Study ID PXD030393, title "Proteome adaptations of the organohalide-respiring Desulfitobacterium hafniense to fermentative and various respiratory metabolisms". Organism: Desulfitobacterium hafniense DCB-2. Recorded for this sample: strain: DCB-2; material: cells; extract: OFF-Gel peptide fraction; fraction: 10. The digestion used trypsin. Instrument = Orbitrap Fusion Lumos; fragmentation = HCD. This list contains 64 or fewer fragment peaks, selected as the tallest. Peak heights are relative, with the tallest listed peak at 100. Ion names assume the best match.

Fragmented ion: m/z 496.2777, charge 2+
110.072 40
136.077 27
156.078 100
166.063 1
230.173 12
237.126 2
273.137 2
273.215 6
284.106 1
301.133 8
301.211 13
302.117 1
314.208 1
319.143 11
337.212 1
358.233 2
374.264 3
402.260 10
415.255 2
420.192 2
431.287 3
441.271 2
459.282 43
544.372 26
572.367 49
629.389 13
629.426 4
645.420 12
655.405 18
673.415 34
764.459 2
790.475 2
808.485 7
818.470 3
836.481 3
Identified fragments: 110.072: imm. H | 136.077: imm. Y | 156.078: y1 | 230.173: intact tag | 273.215: a1 | 301.133: y2-H2O | 301.211: b1 | 319.143: y2 | 374.264: a2 | 402.260: b2 | 420.192: y3 | 431.287: a3 | 441.271: b3-H2O | 459.282: b3 | 544.372: a4 | 572.367: b4 | 645.420: a5 | 655.405: b5-H2O | 673.415: b5 | 808.485: a6 | 818.470: b6-H2O | 836.481: b6
What it could be:
* (+229.16)-ATGLTYH (prob. 99%)
Molecular formula: C42[13C]4H71N10[15N]O13; Monoisotopic mass: 990.5337 Da; Error: +7.2 ppm; Backbone bonds with an ion: 6 of 6; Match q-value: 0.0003; From protein: Haloacid dehalogenase domain protein hydrolase (Dhaf_3082, B8G044); Termini: one end was not made by the enzyme